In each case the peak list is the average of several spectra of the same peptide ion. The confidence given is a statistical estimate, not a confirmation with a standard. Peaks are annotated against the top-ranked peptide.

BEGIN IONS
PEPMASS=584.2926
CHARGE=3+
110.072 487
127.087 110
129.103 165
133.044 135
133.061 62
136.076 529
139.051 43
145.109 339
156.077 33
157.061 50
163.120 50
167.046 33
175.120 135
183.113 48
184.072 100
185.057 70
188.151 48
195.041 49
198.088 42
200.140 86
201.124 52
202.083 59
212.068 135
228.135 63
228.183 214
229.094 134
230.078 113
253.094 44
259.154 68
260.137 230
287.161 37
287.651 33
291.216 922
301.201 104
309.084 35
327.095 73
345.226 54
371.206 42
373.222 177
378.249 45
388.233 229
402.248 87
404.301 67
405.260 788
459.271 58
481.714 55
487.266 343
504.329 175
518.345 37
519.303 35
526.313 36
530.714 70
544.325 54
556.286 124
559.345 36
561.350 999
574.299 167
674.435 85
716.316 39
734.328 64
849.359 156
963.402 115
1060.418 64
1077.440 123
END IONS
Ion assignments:
* 561.350 = y4
* 291.216 = y1
* 405.260 = y2
* 487.266 = b3
* 145.109 = intact tag
* 260.137 = b1
* 388.233 = y2-NH3
* 373.222 = b2
* 504.329 = y3
* 574.299 = b4
* 849.359 = b6
* 133.044 = imm(C(cam))
* 229.094 = internal NN
* 556.286 = b4-H2O
* 1077.440 = b8
* 963.402 = b7
* 230.078 = internal DN
* 184.072 = internal NS-H2O
* 200.140 = internal IN-CO
* 674.435 = y5
* 1060.418 = b8-NH3
* 734.328 = b5
* 228.135 = internal IN
* 202.083 = internal NS
* 459.271 = a3
* 345.226 = a2
* 544.325 = y4-NH3
* 716.316 = b5-H2O
Best candidate: [iTRAQ4plex]-DINSC[Carbamidomethyl]DNNIGVNK[iTRAQ4plex] (confidence 99%)
Modified residues: an iTRAQ 4-plex tag on the N-terminus, carbamidomethylation on C5 and an iTRAQ 4-plex tag on K13; Bond coverage: 12 of 12

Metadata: The sample under study is from Plasmodium falciparum. Frag. method: HCD.